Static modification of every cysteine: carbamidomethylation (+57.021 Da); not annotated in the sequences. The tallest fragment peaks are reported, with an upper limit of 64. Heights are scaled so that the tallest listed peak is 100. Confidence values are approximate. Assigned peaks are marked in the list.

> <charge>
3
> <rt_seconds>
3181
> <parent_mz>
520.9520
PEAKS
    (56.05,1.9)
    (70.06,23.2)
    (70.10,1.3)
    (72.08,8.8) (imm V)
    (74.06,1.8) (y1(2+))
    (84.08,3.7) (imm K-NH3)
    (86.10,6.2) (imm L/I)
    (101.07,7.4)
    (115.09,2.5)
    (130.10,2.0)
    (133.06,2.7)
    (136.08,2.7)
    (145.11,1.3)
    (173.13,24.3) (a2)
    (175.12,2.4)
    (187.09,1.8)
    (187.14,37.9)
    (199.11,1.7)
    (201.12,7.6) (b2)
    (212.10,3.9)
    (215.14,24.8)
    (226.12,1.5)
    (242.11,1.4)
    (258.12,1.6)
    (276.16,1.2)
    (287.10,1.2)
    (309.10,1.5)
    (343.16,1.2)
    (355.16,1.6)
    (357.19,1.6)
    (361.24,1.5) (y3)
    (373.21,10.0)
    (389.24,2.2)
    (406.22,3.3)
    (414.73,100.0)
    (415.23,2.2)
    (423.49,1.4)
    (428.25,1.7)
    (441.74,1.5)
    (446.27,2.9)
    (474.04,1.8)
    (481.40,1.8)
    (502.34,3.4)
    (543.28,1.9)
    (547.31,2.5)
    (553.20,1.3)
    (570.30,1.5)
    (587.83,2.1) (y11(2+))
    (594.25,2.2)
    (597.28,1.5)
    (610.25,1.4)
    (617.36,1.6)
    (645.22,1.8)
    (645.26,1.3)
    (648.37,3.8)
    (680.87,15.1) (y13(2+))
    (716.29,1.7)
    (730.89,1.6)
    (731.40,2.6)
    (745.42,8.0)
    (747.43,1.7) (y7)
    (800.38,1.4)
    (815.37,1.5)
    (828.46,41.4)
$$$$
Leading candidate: TVADKLDAGESITLK - fairly high, 90%
Elemental formula: C67H117N17O25; Monoisotopic mass: 1559.8407 Da; Bond coverage: 5 of 14; Protein match: Amphi-Trp domain-containing protein (HFX_2334, I3R711); Residues: 24-38; Organism: Haloferax mediterranei; Measured neutral mass: 1559.834 Da

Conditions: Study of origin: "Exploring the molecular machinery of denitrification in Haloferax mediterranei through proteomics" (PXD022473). Sample: Haloferax mediterranei ATCC 33500. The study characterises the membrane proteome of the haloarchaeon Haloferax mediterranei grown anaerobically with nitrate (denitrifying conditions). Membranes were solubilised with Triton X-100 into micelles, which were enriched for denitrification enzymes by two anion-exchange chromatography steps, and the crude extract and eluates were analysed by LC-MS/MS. Conditions of this sample: strain: R-4 (ATCC 33500); material: membrane fraction (detergent micelles); genotype: wild type; treatment: anaerobic with 50 mM nitrate (denitrifying); time: 6 days anaerobic incubation; medium: 20% salt water with 0.5% yeast extract; extract: Triton X-100 solubilised membrane proteins; method: reversed-phase peptide LC, positive ESI QTOF, Auto MS/MS. The protease used was trypsin. Ion dissociation was performed by CID.